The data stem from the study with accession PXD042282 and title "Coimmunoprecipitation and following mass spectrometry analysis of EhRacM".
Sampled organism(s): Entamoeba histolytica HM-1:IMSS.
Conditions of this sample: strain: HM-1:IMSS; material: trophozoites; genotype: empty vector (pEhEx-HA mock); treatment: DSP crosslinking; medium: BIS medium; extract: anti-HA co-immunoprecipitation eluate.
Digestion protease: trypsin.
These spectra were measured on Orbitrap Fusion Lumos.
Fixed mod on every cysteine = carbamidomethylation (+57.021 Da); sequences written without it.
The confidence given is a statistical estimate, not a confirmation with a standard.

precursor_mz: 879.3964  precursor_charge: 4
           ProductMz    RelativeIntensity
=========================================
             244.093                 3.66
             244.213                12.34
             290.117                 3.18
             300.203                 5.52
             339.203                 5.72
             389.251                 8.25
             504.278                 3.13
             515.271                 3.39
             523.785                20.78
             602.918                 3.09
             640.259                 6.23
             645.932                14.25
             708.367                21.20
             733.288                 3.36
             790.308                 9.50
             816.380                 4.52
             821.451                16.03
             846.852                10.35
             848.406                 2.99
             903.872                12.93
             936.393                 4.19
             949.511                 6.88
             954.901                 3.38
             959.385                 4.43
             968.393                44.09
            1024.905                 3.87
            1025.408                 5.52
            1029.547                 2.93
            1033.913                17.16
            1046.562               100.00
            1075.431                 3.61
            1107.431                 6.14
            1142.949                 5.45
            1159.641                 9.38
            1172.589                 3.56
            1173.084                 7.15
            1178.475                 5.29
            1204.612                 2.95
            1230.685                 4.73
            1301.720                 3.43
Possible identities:
1. TFTHFDADHSGTM(+15.99)DLNEMM(+15.99)AALPQLGFDITR [0.85]
2. TFTHFDADHSGTM(+15.99)DLNEM(+15.99)MAALPQLGFDITR [0.05]
Theoretical neutral mass: 3513.5639 Da | Explained intensity: 85% | Species: Entamoeba histolytica | Precursor neutral mass: 3513.556 Da | Order taken from the database: T1-D14, G26-F27, I29-R31
Fragment ions (best match): 244.093 int NE; 290.117 int M(+15.99)AA; 339.203 int LPQ; 389.251 y3; 504.278 y4; 515.271 y9-NH3++; 523.785 y9++; 602.918 b16+++; 645.932 b17+++; 708.367 y6; 790.308 b14++; 821.451 y7; 846.852 b15++; 903.872 b16++; 949.511 y8; 959.385 b17-H2O++; 968.393 b17++; 1024.905 b18-H2O++; 1025.408 b18-NH3++; 1033.913 b18++; 1046.562 y9; 1107.431 b19++; 1142.949 b20++; 1159.641 y10; 1178.475 b21++; 1230.685 y11; 1301.720 y12